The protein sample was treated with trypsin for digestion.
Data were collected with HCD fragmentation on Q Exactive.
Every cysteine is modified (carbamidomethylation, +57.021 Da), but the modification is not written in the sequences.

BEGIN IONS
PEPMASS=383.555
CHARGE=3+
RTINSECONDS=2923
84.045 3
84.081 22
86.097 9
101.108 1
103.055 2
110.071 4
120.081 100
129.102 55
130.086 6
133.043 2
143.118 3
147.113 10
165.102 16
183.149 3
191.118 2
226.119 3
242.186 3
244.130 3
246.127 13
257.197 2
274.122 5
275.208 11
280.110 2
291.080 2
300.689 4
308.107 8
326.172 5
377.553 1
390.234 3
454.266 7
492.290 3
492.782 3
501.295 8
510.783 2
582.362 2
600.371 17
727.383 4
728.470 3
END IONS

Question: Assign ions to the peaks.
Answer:
y1 +K 147.113
y2 +K 275.208
y3 +D 390.234
y5 +PI 600.371
y5^2 300.689
y6 +K 728.470
y8^2 +CI 501.295
b2 +FC 308.107
y1-18 129.102
y1-17 130.086
y2-18 257.197
y5-18 582.362
y8-18^2 492.290
y8-17^2 492.782
a2 280.110
precursor-18^3 377.553
internal-IK 242.186
internal-DK 244.130
internal-CI-28 246.127
internal-CI 274.122
internal-PID 326.172
internal-KPID 454.266
immonium K-17 84.081
immonium L/I 86.097
immonium K 101.108
immonium F 120.081
immonium C(cam) 133.043

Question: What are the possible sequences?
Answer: FCIKPIDKK (99%)

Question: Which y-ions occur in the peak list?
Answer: y1, y2, y3, y5, y6 and y8.

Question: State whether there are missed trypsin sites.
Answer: The sequence shows 1: after K8.

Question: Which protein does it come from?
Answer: FERM domain-containing protein (NEMVEDRAFT_v1g247943, A7SXF9), residues 257 to 265.

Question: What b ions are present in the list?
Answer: b2.